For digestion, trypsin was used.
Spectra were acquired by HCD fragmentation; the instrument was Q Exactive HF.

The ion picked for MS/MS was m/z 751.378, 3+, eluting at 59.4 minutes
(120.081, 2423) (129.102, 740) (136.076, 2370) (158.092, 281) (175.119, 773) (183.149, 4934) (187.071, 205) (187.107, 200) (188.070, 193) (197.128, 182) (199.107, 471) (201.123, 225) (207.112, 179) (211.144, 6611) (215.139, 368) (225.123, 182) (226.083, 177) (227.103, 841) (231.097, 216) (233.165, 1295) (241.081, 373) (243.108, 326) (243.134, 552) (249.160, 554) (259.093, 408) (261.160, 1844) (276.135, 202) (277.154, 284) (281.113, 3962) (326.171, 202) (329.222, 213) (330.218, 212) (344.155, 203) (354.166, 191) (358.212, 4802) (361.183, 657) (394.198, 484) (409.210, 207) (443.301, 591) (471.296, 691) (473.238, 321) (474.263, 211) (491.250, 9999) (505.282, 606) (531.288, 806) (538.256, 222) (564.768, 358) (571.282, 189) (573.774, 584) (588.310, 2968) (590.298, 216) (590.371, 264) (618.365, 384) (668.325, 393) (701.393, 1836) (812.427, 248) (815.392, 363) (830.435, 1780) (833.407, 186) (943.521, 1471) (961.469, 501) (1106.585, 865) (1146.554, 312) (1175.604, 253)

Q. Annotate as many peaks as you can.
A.
120.081 → imm F
136.076 → imm Y
158.092 → y1-NH3
175.119 → y1
231.097 → a2
241.081 → b2-H2O
259.093 → b2
344.155 → y3-NH3
354.166 → b3-H2O
361.183 → y3
474.263 → y4
531.288 → y5
538.256 → b9(2+)
564.768 → b10-H2O(2+)
571.282 → y6-NH3
573.774 → b10(2+)
588.310 → y6
668.325 → b6-H2O
701.393 → y7
812.427 → y8-H2O
815.392 → b7-H2O
830.435 → y8
833.407 → b7
943.521 → y9
961.469 → b8
1106.585 → y10

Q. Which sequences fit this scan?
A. {"EELKDAFQNAYLELGGLGER": "99%"}

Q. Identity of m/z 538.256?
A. The ion b9(2+) accounts for m/z 538.256: the first 9 residues (EELKDAFQN), charge 2+.

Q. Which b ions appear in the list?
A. b2, b7, b8, b9 and b10.

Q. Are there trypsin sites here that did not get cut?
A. 1, on the C-terminal side of K4.

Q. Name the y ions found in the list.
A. y1, y3, y4, y5, y6, y7, y8, y9 and y10.